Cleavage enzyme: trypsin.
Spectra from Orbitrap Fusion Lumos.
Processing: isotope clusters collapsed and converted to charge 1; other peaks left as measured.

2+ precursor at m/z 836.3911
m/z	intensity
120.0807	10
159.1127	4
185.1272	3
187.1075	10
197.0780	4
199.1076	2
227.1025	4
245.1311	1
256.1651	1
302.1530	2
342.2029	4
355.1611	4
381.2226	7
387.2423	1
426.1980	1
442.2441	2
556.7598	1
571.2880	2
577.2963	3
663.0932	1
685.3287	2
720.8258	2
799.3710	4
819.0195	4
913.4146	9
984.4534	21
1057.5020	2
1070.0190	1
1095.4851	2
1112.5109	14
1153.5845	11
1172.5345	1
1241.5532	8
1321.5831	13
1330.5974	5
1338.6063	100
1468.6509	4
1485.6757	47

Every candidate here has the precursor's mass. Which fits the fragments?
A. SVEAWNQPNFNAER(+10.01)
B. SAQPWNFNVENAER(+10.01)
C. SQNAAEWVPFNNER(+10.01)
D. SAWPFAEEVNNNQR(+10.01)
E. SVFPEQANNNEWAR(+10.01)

Answer: E

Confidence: secure
Peak labels: {"120.0807": "imm. F", "159.1127": "a(2)", "185.1272": "y(1)", "187.1075": "b(2)", "199.1076": "int(PE-28)", "227.1025": "int(PE)", "245.1311": "int(FP)", "256.1651": "y(2)", "355.1611": "int(PEQ)", "426.1980": "int(PEQA)", "442.2441": "y(3)", "556.7598": "y(9)^2+", "571.2880": "y(4)", "685.3287": "y(5)", "799.3710": "y(6)", "913.4146": "y(7)", "984.4534": "y(8)", "1095.4851": "y(9)-17", "1112.5109": "y(9)", "1241.5532": "y(10)", "1321.5831": "y(11)-17", "1338.6063": "y(11)", "1468.6509": "y(12)-17", "1485.6757": "y(12)"}